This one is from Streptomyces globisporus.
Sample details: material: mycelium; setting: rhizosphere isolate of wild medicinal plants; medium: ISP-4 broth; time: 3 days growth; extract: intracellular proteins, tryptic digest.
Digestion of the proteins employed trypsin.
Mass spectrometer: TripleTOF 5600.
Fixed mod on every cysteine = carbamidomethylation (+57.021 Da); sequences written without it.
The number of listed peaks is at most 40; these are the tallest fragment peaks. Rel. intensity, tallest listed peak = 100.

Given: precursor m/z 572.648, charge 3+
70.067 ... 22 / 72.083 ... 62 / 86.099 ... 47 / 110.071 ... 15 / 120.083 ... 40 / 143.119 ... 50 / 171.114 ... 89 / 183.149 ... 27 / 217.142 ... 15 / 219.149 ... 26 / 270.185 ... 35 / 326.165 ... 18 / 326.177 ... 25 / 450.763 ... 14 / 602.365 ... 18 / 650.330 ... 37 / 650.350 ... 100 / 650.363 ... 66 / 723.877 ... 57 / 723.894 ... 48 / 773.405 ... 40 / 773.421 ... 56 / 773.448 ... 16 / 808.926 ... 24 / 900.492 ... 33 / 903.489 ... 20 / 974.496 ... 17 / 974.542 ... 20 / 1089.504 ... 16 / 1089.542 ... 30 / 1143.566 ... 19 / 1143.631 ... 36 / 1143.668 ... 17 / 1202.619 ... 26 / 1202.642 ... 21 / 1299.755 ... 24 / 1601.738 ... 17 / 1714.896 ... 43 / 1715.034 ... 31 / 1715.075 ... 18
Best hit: VAVFPLDASVDDRLAK
Reliability: high
Next best: -
Molecular formula: C77H126N20O24
Calculated monoisotopic mass: 1714.9254 Da
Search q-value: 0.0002
Neutral mass: 1714.922 Da
Stretches of unproven order: V10-D11, D12-K16
Annotation:
70.07  imm P
72.08  imm V
86.10  imm L/I
120.08  imm F
143.12  a2
171.11  b2
270.19  b3
602.37  y5
650.35  y12 2+
723.88  y13 2+
773.42  y14 2+
808.93  y15 2+
900.49  b9
903.49  y8
974.54  y9
1089.54  y10
1202.64  y11